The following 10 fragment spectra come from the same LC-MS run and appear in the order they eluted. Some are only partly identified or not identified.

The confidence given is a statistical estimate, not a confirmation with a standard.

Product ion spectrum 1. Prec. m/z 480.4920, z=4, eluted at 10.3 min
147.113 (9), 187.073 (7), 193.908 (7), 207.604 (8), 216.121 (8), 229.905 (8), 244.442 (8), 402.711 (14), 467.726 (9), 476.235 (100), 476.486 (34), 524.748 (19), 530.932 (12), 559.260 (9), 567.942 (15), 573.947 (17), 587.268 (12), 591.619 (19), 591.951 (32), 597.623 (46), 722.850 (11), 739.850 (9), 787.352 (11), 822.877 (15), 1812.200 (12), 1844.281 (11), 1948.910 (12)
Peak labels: nothing assigned
Peptide matches: none found

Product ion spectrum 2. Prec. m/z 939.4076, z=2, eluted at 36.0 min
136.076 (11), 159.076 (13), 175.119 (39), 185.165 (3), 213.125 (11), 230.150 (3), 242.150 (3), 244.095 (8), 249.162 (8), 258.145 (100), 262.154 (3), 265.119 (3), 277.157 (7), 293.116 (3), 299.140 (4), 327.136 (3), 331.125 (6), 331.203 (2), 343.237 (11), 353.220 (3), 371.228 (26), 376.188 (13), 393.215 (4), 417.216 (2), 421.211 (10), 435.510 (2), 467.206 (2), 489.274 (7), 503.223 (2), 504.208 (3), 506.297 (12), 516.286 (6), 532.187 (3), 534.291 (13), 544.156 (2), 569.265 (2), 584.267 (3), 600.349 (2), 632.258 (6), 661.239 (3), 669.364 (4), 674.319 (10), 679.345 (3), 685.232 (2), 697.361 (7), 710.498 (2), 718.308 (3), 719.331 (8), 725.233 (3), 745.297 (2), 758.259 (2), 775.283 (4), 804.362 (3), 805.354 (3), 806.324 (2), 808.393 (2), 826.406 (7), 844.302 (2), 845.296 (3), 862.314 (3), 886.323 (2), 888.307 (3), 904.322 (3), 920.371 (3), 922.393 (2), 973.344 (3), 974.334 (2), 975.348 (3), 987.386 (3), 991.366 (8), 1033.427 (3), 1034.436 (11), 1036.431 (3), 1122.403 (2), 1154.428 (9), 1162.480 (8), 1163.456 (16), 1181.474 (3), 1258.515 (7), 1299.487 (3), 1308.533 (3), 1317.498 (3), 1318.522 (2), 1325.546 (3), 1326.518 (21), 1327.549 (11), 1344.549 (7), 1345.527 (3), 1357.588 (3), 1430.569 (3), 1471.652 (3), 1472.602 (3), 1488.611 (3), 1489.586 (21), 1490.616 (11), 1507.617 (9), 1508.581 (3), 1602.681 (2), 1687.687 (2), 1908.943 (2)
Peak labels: nothing assigned
Peptide matches: unknown

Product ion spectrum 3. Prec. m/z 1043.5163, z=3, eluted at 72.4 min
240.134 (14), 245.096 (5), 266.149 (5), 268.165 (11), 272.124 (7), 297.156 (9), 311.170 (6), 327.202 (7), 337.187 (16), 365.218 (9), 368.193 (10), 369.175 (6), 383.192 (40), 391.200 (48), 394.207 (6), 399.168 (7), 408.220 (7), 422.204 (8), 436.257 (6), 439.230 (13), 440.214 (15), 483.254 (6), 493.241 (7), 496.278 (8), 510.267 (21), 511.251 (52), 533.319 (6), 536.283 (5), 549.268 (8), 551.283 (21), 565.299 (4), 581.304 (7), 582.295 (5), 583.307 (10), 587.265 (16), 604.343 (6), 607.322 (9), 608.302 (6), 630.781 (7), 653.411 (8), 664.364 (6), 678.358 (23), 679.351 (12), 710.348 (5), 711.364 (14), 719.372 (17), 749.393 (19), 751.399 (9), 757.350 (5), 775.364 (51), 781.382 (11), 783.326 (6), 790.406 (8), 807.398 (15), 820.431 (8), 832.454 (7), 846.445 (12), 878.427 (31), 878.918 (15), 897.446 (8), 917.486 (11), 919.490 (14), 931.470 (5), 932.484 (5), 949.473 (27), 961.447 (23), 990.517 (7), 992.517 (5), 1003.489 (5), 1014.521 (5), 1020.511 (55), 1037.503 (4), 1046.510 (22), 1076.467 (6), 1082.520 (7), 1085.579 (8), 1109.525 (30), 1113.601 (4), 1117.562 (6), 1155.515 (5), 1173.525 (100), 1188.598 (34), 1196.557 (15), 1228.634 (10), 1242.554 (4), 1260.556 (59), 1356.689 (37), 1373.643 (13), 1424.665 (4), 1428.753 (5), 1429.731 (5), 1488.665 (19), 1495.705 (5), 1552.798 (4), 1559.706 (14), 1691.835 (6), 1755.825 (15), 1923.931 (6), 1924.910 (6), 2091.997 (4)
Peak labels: nothing assigned
Peptide matches: no reliable match

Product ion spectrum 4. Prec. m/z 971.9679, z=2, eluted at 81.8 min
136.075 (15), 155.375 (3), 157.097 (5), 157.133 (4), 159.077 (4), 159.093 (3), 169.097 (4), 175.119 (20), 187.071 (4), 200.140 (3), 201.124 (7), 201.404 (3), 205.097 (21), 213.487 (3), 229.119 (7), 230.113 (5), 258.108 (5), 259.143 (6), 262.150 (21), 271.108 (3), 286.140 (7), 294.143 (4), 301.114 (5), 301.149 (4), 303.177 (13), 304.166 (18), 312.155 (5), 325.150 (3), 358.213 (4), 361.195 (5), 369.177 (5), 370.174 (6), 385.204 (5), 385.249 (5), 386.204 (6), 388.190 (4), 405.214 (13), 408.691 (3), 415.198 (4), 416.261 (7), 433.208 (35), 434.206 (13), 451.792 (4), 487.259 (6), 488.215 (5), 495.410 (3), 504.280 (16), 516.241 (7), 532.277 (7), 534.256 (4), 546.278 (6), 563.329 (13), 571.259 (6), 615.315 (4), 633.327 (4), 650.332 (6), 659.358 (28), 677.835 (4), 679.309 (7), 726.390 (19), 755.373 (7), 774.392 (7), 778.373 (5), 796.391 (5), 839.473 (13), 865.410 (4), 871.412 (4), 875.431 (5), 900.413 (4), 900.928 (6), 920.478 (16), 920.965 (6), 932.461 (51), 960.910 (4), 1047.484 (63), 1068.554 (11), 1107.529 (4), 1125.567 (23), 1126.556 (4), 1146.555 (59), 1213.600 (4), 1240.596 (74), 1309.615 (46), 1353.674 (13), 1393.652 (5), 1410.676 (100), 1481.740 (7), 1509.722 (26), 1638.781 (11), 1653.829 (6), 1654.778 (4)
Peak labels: nothing assigned
Peptide matches: no peptide assigned
Several fragments fit a peptide of similar m/z: FGVEVTYVDGTDLGQWR, 2+, precursor 971.47. Ions: 175.119 = y1; 205.097 = b2; 304.166 = b3; 361.195 = y2; 433.208 = b4; 532.277 = b5; 546.278 = y4; 633.327 = b6; 659.358 = y5; 774.392 = y6; 796.391 = b7; 932.461 = y8; 1047.484 = y9; 1146.555 = y10; 1309.615 = y11; 1638.781 = y14

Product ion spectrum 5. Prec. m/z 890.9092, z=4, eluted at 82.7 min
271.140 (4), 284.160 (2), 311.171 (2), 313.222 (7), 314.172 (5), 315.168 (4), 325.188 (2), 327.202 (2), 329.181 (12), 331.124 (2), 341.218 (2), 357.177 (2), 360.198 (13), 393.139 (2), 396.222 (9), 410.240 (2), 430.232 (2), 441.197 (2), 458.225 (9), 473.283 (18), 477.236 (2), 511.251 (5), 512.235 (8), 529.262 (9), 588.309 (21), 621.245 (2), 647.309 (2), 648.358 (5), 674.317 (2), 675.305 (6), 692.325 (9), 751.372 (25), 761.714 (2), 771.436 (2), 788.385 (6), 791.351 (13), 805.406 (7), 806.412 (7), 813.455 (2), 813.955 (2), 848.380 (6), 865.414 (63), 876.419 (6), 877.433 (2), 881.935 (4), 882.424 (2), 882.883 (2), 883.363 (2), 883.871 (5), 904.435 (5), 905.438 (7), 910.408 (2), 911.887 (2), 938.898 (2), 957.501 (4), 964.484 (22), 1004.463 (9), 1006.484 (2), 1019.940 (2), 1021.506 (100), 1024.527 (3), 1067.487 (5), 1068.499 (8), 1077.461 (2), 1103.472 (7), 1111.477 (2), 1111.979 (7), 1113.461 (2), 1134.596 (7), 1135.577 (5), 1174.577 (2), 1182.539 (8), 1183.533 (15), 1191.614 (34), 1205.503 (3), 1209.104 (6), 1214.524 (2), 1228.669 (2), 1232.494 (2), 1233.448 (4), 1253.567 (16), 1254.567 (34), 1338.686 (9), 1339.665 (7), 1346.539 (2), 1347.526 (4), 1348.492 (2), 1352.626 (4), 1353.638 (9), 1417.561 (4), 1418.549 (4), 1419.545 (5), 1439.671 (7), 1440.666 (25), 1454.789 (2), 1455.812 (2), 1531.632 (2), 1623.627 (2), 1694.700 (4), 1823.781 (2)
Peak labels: nothing assigned
Peptide matches: not identified

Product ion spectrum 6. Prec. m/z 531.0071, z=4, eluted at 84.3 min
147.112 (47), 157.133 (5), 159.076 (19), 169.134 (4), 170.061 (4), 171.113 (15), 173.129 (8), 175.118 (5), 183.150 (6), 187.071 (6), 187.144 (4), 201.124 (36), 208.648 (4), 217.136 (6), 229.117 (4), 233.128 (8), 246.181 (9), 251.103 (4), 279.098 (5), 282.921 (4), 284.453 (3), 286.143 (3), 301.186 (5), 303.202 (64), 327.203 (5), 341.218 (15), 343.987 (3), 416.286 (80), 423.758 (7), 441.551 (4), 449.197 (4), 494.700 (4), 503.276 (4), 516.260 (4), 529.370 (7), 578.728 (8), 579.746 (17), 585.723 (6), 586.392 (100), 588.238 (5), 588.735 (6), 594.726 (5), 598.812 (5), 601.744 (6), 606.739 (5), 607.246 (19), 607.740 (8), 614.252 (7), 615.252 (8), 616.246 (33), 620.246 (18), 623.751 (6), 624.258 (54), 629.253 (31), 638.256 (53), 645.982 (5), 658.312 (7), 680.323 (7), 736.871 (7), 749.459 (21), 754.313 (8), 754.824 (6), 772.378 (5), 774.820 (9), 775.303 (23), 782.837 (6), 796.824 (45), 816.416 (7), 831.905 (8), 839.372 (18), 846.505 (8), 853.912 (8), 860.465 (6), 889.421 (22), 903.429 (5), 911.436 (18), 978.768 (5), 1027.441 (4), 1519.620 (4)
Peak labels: nothing assigned
Peptide matches: unassigned

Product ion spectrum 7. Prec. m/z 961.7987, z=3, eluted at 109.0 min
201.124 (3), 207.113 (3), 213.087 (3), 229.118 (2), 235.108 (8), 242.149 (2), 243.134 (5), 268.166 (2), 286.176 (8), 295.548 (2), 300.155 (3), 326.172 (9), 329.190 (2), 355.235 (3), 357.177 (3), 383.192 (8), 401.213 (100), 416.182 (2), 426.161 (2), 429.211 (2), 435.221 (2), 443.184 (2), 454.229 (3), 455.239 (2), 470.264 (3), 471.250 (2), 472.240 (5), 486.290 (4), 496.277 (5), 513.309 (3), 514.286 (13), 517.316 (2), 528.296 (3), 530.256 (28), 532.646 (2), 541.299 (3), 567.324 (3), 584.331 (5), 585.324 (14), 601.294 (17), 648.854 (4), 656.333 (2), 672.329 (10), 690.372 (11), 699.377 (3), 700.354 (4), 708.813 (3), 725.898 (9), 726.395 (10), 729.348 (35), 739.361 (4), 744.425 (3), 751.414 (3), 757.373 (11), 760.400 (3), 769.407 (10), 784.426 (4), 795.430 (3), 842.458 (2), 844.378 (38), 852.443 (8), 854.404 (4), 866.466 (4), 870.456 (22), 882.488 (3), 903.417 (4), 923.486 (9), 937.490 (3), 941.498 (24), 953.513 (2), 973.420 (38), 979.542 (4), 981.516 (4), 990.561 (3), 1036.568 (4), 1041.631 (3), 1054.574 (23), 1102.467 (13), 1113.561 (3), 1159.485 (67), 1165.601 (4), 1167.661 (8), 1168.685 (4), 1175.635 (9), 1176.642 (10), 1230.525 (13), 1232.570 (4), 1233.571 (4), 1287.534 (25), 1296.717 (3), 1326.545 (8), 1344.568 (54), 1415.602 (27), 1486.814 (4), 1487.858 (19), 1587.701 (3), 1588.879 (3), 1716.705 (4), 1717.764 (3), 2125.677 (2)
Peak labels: nothing assigned
Peptide matches: no confident match

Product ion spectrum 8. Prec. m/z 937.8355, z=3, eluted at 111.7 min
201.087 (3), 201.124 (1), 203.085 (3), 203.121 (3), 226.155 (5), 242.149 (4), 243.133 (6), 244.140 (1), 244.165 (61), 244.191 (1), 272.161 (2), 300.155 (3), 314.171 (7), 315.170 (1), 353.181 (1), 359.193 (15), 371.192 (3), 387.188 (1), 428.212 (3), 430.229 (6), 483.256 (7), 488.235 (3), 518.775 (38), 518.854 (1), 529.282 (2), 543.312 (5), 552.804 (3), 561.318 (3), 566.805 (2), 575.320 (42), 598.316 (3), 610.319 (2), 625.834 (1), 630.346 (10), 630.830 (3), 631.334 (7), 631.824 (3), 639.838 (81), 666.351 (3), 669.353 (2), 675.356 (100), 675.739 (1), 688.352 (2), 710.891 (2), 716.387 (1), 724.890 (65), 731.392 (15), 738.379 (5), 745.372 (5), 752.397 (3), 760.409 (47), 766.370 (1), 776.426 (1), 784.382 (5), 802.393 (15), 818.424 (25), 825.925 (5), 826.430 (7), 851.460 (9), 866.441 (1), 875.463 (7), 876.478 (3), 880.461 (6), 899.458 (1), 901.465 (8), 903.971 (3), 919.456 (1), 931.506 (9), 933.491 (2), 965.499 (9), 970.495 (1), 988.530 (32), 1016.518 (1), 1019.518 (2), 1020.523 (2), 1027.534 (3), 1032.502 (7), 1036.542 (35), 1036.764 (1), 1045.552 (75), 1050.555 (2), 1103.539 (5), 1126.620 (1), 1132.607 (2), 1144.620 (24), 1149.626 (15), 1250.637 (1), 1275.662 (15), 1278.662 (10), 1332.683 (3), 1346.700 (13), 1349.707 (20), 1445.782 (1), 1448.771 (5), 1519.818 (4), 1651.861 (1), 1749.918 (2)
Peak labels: nothing assigned
Peptide matches: none found

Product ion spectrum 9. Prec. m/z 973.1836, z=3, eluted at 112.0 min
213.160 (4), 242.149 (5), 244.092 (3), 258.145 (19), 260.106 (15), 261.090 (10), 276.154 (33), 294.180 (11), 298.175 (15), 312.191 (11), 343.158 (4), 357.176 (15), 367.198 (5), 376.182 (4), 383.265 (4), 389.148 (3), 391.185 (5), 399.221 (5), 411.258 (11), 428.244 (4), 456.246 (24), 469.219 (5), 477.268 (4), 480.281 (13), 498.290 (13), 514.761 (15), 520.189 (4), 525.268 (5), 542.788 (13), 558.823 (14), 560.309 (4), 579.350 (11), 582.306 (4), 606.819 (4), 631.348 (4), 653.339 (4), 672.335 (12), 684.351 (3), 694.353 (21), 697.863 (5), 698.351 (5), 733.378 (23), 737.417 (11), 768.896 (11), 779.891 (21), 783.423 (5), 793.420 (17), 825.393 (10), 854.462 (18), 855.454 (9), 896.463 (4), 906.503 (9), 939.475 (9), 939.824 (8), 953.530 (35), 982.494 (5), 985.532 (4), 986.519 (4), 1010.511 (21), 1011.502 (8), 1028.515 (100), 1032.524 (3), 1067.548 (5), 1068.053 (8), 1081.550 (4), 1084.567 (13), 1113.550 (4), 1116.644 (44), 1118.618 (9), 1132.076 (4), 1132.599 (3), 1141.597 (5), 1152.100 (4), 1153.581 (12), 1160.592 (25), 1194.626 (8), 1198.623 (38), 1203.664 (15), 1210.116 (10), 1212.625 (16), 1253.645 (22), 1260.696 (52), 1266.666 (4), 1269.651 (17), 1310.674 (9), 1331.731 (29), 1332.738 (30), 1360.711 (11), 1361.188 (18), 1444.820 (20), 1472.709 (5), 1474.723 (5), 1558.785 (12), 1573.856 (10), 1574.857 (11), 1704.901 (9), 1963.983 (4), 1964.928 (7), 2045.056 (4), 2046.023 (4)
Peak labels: nothing assigned
Peptide matches: no peptide assigned

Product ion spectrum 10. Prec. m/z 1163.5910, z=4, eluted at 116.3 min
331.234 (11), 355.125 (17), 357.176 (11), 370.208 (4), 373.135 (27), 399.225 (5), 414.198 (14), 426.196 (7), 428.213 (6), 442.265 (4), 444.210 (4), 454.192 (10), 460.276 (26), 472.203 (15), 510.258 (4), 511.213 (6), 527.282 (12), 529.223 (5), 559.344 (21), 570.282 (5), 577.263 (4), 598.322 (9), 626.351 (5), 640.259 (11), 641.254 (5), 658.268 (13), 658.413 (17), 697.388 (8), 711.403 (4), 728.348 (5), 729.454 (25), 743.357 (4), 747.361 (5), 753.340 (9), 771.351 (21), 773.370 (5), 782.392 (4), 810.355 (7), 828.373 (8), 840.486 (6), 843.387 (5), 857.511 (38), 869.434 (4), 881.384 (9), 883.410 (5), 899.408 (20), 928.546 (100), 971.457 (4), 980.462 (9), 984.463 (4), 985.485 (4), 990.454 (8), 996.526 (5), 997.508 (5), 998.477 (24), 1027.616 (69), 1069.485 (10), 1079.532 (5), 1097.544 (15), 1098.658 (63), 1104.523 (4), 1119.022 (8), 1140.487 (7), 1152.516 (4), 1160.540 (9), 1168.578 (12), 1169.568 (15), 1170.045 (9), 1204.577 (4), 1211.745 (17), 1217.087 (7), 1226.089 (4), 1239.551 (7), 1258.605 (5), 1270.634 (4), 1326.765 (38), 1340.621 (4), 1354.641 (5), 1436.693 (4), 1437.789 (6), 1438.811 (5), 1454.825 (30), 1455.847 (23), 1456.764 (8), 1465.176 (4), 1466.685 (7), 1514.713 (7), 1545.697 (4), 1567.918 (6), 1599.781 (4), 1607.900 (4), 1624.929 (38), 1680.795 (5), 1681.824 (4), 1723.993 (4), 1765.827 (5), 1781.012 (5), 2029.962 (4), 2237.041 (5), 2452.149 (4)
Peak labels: nothing assigned
Peptide matches: unidentified

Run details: This sample is of Paracoccus denitrificans SD1 origin. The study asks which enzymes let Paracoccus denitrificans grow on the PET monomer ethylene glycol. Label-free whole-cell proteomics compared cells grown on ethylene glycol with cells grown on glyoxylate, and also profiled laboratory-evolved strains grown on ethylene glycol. Recorded for this sample: material: cells. For digestion, trypsin was used. Instrument: Orbitrap Exploris 480; fragmentation: HCD.